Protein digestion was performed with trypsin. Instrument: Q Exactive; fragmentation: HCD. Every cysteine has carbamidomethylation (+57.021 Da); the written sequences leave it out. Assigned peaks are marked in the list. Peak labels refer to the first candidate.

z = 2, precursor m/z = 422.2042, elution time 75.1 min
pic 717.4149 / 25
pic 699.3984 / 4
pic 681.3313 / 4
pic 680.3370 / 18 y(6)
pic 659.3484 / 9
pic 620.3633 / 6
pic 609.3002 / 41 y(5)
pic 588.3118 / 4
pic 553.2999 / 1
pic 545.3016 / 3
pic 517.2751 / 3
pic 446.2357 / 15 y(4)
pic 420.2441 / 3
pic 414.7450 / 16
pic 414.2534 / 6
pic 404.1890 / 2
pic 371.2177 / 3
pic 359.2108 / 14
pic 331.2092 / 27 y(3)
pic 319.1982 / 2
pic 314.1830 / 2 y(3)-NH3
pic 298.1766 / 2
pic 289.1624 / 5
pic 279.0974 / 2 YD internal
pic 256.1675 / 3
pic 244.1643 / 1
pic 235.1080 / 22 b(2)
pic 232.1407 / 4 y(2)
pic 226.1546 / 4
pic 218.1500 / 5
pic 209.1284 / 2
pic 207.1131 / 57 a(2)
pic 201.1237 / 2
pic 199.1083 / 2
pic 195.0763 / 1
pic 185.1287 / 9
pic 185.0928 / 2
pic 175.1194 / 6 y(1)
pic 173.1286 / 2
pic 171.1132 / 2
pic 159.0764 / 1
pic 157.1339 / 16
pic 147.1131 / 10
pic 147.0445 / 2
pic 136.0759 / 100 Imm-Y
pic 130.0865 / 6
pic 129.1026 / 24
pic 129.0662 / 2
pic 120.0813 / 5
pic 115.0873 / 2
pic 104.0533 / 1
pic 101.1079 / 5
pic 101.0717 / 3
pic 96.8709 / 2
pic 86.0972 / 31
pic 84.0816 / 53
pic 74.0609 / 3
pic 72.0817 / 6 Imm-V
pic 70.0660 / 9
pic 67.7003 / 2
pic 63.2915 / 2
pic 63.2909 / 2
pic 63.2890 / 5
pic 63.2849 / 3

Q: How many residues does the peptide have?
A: It contains 7 residues.

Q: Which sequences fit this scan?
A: YAYDVGR (0.99)

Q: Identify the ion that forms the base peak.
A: mz=136.0759; ion=Imm-Y; description=the immonium ion of tyrosine

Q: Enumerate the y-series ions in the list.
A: y1, y2, y3, y4, y5 and y6.